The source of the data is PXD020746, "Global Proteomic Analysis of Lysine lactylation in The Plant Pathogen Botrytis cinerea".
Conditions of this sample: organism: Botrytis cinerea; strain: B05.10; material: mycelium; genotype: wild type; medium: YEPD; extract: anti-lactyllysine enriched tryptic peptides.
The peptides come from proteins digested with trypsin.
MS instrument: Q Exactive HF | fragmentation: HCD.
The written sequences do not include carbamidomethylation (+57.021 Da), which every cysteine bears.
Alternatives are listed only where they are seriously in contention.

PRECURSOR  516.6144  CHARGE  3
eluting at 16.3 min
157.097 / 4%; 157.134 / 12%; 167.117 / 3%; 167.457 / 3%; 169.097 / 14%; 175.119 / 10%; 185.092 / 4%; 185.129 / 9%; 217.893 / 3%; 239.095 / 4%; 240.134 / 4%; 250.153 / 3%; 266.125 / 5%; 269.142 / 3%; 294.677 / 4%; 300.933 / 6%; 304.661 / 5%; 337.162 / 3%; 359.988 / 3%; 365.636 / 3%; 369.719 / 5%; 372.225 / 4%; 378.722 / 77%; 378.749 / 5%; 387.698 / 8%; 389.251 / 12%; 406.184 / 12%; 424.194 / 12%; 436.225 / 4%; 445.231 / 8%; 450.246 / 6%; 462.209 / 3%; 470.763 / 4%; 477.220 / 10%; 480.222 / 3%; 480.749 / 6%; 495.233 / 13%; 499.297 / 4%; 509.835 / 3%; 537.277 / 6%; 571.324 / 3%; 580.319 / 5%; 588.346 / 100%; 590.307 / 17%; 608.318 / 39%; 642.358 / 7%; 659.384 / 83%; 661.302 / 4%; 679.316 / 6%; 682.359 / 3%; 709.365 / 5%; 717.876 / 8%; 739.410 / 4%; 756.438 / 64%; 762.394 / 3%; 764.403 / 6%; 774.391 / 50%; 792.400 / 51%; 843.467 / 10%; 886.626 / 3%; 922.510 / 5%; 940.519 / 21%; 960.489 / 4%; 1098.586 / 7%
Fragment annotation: 175.119 y1+ +R | 389.251 y2+ +K[+86.0368] | 588.346 y4+ +AQ | 294.677 y4++ | 659.384 y5+ +A | 756.438 y6+ +P | 378.722 y6++ | 843.467 y7+ +S | 940.519 y8+ +P | 470.763 y8++ | 1098.586 y10+ +SA | 682.359 y13++ +GAH | 717.876 y14++ +A | 185.129 b2+ +IA | 450.246 b5+ +GAH | 537.277 b6+ +S | 269.142 b6++ | 608.318 b7+ +A | 304.661 b7++ | 792.400 b9+ +PS | 445.231 b10++ +P | 960.489 b11+ +A | 480.749 b11++ | 372.225 y2-NH3+ | 499.297 y3-H2O+ | 571.324 y4-NH3+ | 642.358 y5-NH3+ | 739.410 y6-NH3+ | 922.510 y8-H2O+ | 709.365 y14-NH3++ | 167.117 b2-H2O+ | 590.307 b7-H2O+ | 774.391 b9-H2O+ | 387.698 b9-H2O++ | 436.225 b10-H2O++ | 157.134 a2+ | 580.319 a7+ | 764.403 a9+ | 157.097 internal PS-CO | 169.097 internal AP | 185.092 internal PS | 240.134 internal PAA | 266.125 internal GAH | 337.162 internal AGAH
Top hit: IAGAHSAPSPAAQK[+86.0368]R
Conf.: probable
Mods: hydroxyisobutyrylation on K14 | Molecular formula: C66H110N22O21 | Mass error: -0.1 ppm | Explained intensity: 87% | Backbone bonds with an ion: 11 of 14 | Order taken from the database: G3-H5, A12-Q13